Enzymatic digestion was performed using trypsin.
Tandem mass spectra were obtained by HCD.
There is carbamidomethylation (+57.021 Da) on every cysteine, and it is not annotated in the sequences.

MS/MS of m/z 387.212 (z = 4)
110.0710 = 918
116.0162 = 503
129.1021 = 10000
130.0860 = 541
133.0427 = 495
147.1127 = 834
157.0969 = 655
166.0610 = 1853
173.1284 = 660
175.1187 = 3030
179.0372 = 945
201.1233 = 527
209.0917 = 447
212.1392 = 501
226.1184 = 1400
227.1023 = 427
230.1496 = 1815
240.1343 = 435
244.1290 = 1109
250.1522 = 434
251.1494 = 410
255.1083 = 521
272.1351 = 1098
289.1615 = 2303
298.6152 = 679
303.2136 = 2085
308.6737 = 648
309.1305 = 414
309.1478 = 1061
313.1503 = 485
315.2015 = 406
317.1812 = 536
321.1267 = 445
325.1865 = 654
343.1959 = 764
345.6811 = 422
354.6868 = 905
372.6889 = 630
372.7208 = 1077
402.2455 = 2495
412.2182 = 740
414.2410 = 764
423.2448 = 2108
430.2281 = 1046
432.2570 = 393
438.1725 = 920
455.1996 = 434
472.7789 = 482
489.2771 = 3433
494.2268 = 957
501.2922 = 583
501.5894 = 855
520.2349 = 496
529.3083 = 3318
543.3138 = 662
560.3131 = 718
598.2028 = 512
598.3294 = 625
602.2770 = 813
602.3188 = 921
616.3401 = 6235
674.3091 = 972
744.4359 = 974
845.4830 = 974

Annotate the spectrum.
129.1021	int GV-CO
157.0969	int GV
173.1284	int VT-CO
175.1187	y1
201.1233	int VT
212.1392	int TK-H2O
226.1184	b2-H2O
227.1023	b2-NH3
230.1496	int TK
244.1290	b2
303.2136	y2
308.6737	y5 2+
315.2015	a3
317.1812	int TKS
325.1865	b3-H2O
343.1959	b3
372.7208	y6 2+
412.2182	b4-H2O
414.2410	y3-H2O
423.2448	y7 2+
430.2281	b4
432.2570	y3
472.7789	y8 2+
501.2922	y9 2+
529.3083	y4
598.3294	y5-H2O
602.2770	b6
602.3188	y11 2+
616.3401	y5
744.4359	y6
845.4830	y7

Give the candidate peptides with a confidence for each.
DKVSDGVTKSPEKR
ID confidence: 98%